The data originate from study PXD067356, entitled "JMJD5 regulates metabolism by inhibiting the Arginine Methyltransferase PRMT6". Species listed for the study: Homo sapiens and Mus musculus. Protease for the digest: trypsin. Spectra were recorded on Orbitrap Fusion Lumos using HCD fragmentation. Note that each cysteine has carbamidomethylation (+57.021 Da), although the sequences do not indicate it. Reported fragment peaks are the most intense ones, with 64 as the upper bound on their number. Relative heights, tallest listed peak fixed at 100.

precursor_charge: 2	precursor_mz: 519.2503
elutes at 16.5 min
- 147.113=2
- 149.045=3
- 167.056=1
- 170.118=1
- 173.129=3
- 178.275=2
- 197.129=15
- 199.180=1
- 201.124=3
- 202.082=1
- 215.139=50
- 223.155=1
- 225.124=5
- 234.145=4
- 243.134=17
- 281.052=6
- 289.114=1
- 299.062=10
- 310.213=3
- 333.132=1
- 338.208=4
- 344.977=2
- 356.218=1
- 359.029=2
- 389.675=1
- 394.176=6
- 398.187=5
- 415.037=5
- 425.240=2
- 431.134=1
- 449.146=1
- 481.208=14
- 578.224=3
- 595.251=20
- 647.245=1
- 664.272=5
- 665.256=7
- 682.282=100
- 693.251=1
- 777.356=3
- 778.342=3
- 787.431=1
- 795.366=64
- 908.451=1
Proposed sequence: EIISNSCSK [confident]
PTMs: only the fixed ones; Formula: C41H72N12O17S; Calculated monoisotopic mass: 1036.4859 Da; Explained intensity: 85%; Bonds covered: 8 of 8; Protein: Rho GTPase-activating protein SYDE2 (SYDE2, Q5VT97); Organism: Homo sapiens; Observed mass: 1036.486 Da; Order not shown by the fragments: none
Assigned peaks:
147.113 → y1
173.129 → internal-IS-CO
201.124 → internal-IS
202.082 → internal-SN
215.139 → a2
225.124 → b2-H2O
234.145 → y2
243.134 → b2
289.114 → internal-SNS
333.132 → y6-NH3++
338.208 → b3-H2O
356.218 → b3
389.675 → y7-NH3++
394.176 → y3
398.187 → y7++
425.240 → b4-H2O
449.146 → internal-SNSC
481.208 → y4
578.224 → y5-NH3
595.251 → y5
664.272 → y6-H2O
665.256 → y6-NH3
682.282 → y6
777.356 → y7-H2O
778.342 → y7-NH3
795.366 → y7
908.451 → y8